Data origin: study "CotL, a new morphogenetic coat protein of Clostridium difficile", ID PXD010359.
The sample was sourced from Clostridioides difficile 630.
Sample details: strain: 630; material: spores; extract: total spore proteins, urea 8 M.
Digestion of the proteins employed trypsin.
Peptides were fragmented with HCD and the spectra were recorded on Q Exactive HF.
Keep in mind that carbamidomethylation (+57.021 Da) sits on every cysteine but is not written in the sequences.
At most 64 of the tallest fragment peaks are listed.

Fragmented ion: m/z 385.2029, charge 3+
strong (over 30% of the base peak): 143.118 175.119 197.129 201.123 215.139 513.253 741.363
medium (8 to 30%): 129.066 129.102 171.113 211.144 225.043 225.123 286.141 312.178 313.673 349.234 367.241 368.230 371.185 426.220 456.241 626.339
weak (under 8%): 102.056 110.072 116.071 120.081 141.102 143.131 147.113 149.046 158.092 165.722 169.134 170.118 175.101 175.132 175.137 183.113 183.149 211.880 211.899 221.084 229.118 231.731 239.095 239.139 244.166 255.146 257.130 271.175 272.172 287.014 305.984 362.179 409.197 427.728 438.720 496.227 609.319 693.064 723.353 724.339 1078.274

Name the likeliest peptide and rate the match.
EIGIDLSNHR
Confidence: high
Next best: none

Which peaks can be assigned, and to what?
| m/z | ion |
|---|---|
| 102.056 | a1 |
| 110.072 | immonium H |
| 143.118 | int IG-CO |
| 158.092 | y1-NH3 |
| 171.113 | int IG |
| 175.119 | y1 |
| 183.113 | int LS-H2O |
| 201.123 | int LS |
| 215.139 | a2 |
| 225.123 | b2-H2O |
| 229.118 | int ID |
| 257.130 | y4(2+) |
| 286.141 | int GID |
| 312.178 | y2 |
| 313.673 | y5(2+) |
| 362.179 | y6-H2O(2+) |
| 371.185 | y6(2+) |
| 409.197 | y3-NH3 |
| 426.220 | y3 |
| 427.728 | y7(2+) |
| 456.241 | y8(2+) |
| 496.227 | y4-NH3 |
| 513.253 | y4 |
| 626.339 | y5 |
| 723.353 | y6-H2O |
| 724.339 | y6-NH3 |
| 741.363 | y6 |

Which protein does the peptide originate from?
Protein-tyrosine phosphatase reductase (CD630_34810, Q180Y0), residues 60 to 69.

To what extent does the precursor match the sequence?
Theoretical m/z = 385.2035, thus error = -1.6 ppm.